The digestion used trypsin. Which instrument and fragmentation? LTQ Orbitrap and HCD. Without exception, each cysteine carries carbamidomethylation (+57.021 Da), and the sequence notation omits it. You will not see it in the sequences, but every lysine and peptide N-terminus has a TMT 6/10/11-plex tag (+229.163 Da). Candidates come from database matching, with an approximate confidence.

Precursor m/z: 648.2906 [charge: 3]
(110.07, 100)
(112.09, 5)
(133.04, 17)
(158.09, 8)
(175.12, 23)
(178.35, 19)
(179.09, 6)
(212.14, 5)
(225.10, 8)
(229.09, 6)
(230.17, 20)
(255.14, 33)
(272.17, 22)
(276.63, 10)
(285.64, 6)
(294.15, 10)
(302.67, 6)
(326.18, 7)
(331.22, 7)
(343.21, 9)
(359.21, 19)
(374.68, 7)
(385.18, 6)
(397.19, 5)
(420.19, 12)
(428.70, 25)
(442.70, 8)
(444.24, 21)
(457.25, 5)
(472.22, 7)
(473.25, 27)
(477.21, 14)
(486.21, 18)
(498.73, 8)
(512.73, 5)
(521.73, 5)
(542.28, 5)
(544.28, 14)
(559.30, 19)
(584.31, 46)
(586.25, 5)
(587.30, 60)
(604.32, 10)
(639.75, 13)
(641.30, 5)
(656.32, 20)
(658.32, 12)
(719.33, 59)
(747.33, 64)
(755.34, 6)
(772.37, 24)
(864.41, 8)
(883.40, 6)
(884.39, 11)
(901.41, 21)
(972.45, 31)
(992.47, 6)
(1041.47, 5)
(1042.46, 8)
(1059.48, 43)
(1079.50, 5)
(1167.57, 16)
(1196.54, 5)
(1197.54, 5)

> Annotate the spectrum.
immonium H (110.07); immonium R-NH3 (112.09); immonium C(cam) (133.04); y1-NH3 (158.09); y1 (175.12); internal HS (225.10); internal NN (229.09); cleaved tag (230.17); y2-NH3 (255.14); y2 (272.17); y3-NH3 (326.18); a1 (331.22); y3 (343.21); b1 (359.21); b5^2 (442.70); y4 (457.25); b2 (473.25); b6-H2O^2 (477.21); b6^2 (486.21); b7-H2O^2 (512.73); b7^2 (521.73); y5 (544.28); a3 (559.30); b8^2 (586.25); b3 (587.30); y6-NH3 (641.30); y6 (658.32); a4 (719.33); b4 (747.33); y7-NH3 (755.34); y7 (772.37); y8-H2O (883.40); b5 (884.39); y8 (901.41); y9 (972.45); y10-H2O (1041.47); b7 (1042.46); y10 (1059.48); y11 (1196.54); y11 iso1 (1197.54)

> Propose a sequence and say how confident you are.
ENNCHSAENNSNAPR
Estimated probability: 99%

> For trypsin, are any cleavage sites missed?
Missed cleavages: none.

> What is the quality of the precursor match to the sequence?
The theoretical m/z is 648.2923, which gives an error of -2.6 ppm.